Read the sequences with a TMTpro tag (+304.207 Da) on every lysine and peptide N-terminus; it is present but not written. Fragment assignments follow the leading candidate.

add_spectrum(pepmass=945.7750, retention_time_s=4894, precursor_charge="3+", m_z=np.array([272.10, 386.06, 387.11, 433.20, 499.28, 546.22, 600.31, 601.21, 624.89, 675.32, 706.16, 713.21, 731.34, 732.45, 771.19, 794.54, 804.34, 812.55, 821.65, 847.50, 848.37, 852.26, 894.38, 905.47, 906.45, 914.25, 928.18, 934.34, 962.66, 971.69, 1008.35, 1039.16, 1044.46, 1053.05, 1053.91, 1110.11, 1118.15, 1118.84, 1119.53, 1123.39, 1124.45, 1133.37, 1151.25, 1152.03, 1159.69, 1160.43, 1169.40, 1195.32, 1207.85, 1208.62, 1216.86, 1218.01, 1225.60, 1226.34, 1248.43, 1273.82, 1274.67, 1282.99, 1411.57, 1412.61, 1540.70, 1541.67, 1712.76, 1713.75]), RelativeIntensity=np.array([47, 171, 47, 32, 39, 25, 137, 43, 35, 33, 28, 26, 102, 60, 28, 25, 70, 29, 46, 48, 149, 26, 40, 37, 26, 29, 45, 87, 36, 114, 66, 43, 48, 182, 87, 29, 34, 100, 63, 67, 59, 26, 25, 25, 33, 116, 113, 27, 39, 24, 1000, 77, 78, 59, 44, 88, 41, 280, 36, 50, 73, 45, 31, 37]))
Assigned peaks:
272.10	y2
386.06	y3
499.28	y4
600.31	y5
731.34	y6
894.38	y7
1008.35	y9
1123.39	y10
433.20	b1
546.22	b2
675.32	b3
804.34	b4
1133.37	b7
1248.43	b8
1411.57	b9
1540.70	b10
1712.76	b12
914.25	b13++
971.69	b15++
1053.05	b16++
1118.84	b17++
1169.40	b18++
1225.60	b19++
1282.99	b20++
1216.86	b19-H2O++
1273.82	b20-H2O++
848.37	b12-H2O++ or b12-NH3++
934.34	y8-NH3 or b14-H2O++
1160.43	b18-H2O++ or b18-NH3++
387.11	y3 isotope
601.21	y5 isotope
732.45	y6 isotope
1124.45	y10 isotope
1541.67	b10 isotope
1713.75	b12 isotope
Suggested sequence: QLEETNNDYETADGGYMTLNPR (prob. 0.99)
Modifications: only the fixed ones
Chemical formula: C113[13C]7H184N30[15N]2O45S
Theoretical neutral mass: 2834.2990 Da
Error: +1.5 ppm
Cleavages seen: 16 of 21
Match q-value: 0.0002
From protein: Low affinity immunoglobulin gamma Fc region receptor II-a (FCGR2A, P12318)
Location: 273-294
Taxon: Homo sapiens

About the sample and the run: Sample organism: Homo sapiens. The protease used was trypsin. Spectra were acquired by CID fragmentation; the instrument was Orbitrap Fusion Lumos. Fragment tolerance: 0.5 m/z.